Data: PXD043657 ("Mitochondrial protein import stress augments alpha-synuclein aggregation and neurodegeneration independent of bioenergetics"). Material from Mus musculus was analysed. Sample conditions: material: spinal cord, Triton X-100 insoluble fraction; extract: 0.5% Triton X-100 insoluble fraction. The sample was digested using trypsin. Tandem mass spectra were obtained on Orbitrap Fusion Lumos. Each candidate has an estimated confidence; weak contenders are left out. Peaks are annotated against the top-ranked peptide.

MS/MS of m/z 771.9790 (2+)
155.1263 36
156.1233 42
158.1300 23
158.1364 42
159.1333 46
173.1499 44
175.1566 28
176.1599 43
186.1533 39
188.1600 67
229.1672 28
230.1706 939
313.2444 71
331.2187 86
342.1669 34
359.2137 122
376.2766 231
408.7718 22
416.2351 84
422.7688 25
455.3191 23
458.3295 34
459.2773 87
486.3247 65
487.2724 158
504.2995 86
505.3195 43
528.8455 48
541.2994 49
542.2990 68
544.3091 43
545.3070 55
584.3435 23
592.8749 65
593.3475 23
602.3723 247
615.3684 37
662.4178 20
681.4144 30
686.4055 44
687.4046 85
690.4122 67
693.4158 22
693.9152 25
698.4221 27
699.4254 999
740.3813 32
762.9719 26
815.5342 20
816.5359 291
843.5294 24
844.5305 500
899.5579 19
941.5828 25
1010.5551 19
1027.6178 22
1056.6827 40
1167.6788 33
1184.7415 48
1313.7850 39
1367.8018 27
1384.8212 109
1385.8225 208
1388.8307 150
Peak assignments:
  376.2766 y1+
  505.3195 y2+
  602.3723 y3+
  699.4254 y4+
  1056.6827 y5+
  528.8455 y5++
  1184.7415 y7+
  592.8749 y7++
  359.2137 b1+
  416.2351 b2+
  487.2724 b3+
  844.5305 b4+
  422.7688 b4++
  941.5828 b5+
  1167.6788 b7+
  584.3435 b7++
  681.4144 y4-H2O+
  331.2187 a1+
  459.2773 a3+
  816.5359 a4+
  762.9719 precursor-H2O++
  455.3191 internal K[TMT6plex]P
  486.3247 internal GAK[TMT6plex]
  230.1706 tag ion
Peptide matches: {"[TMT6plex]-EGAK[TMT6plex]PPEK[TMT6plex]": "99%"}
Mods: a TMT 6/10/11-plex tag on the N-terminus, a TMT 6/10/11-plex tag on K4 and a TMT 6/10/11-plex tag on K8; Calculated mass: 1541.9386 Da; Error: +3.2 ppm; Intensity explained: 69%; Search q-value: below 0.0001; Taxon: Mus musculus; Observed mass: 1541.943 Da; Order not shown by the fragments: none